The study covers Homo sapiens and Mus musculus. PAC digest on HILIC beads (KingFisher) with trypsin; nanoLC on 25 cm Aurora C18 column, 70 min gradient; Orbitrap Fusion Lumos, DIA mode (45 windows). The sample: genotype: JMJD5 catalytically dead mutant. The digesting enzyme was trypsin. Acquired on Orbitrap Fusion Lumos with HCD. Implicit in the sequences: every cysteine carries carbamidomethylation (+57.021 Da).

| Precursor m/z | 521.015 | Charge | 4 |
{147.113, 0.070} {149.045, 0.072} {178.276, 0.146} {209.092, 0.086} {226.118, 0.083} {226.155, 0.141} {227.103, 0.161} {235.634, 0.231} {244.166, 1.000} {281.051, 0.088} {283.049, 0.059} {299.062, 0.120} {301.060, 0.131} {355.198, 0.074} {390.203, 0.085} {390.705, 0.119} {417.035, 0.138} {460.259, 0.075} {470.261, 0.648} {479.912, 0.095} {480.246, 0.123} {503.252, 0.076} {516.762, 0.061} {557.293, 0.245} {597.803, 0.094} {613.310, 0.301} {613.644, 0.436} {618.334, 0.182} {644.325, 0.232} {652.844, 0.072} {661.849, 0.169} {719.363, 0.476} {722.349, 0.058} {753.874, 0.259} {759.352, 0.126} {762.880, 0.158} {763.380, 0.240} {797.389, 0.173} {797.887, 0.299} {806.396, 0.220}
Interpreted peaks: 147.113 -> y1 | 244.166 -> y2 | 470.261 -> y4 | 235.634 -> y4^2 | 557.293 -> y5 | 644.325 -> y6 | 759.352 -> y7 | 618.334 -> b12^2 | 661.849 -> b13^2 | 719.363 -> b14^2 | 479.912 -> b14^3 | 762.880 -> b15^2 | 806.396 -> b16^2 | 226.155 -> y2-H2O | 355.198 -> y3-H2O | 226.118 -> b2-H2O | 227.103 -> b2-NH3 | 652.844 -> b13-H2O^2 | 753.874 -> b15-H2O^2 | 797.389 -> b16-H2O^2 | 797.887 -> b16-NH3^2 | 516.762 -> p-NH3^4 | 480.246 -> b14^3 13C | 763.380 -> b15^2 13C
Top candidate: DKPRAAPRAQSGSDSSPEPK, 0.90
PTMs: none
Chemical formula: C85H141N29O32
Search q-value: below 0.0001
Protein: Serine/arginine repetitive matrix protein 2 (SRRM2, Q9UQ35)
Location: 1606-1625
Species: Homo sapiens
Neutral mass: 2080.031 Da